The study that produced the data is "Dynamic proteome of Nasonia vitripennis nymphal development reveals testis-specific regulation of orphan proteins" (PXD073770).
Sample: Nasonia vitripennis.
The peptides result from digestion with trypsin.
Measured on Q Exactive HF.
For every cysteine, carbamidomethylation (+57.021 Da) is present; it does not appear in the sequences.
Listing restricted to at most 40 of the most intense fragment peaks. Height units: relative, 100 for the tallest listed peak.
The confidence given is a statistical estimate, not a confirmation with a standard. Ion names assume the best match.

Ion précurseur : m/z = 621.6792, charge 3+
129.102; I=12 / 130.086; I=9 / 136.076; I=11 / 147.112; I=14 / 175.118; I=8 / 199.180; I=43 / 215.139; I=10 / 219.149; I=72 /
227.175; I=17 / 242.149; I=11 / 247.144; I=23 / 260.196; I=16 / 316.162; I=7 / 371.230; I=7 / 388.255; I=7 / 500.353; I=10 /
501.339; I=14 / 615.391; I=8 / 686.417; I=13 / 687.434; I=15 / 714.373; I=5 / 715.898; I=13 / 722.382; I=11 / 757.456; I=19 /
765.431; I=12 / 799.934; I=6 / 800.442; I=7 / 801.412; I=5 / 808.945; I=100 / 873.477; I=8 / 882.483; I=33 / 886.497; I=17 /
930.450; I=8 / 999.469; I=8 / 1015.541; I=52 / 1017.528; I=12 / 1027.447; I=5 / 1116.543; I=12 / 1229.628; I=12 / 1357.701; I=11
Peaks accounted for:
y1 +K 147.112
y2 +L 260.196
y3 +Q 388.255
y4 +L 501.339
y6 +SV 687.434
y12^2+ 715.898
y13^2+ +V 765.431
y14^2+ +S 808.945
y15^2+ +F 882.483
b2 +VF 247.144
y1-H2O 129.102
y1-NH3 130.086
y3-NH3 371.230
y9-NH3 1015.541
y14-H2O^2+ 799.934
y15-H2O^2+ 873.477
b3-H2O 316.162
a2 219.149
internal LQ 242.149
y14-H2O^2+ 13C 800.442
Hits:
1. VFSVLREESESVLQLK (near certain, 99%)
Molecular formula: C83H139N21O27
Monoisotopic mass: 1862.0149 Da
Precursor mass error: +0.5 ppm
Explained intensity: 64%
Backbone bonds with an ion: 9 of 15
Neutral mass: 1862.016 Da
Stretches of unproven order: L5-E10, S11-V12